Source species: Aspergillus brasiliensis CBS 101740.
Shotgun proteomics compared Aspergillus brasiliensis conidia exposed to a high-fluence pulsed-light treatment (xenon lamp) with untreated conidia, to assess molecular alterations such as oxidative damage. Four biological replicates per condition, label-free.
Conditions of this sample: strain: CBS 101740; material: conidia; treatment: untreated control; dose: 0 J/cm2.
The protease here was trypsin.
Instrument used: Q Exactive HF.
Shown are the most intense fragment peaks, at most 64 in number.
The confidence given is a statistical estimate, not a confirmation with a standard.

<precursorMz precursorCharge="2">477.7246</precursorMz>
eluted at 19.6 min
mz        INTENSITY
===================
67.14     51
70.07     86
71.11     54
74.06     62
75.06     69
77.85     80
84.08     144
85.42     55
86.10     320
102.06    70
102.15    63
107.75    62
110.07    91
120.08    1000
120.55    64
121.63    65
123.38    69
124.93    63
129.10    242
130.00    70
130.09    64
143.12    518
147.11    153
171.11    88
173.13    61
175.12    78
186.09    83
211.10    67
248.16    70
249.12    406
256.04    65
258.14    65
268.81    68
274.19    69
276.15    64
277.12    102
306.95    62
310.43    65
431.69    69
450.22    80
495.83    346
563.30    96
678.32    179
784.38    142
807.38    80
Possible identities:
1. FEDLSSEK	confident
Precursor mass error: +0.5 ppm
Matched intensity: 50%
Backbone bonds with an ion: 5 of 7
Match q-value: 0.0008
From protein: T-complex protein 1 subunit epsilon (ASPBRDRAFT_36852, A0A1L9V1G1)
Residues: 350-357
Precursor neutral mass: 953.435 Da
Peaks accounted for: 147.11 y1 +K, 276.15 y2 +E, 450.22 y4 +SS, 563.30 y5 +L, 678.32 y6 +D, 277.12 b2 +FE, 129.10 y1-H2O, 130.09 y1-NH3, 258.14 y2-H2O, 249.12 a2, 84.08 imm K-NH3, 86.10 imm L/I, 102.06 imm E, 120.08 imm F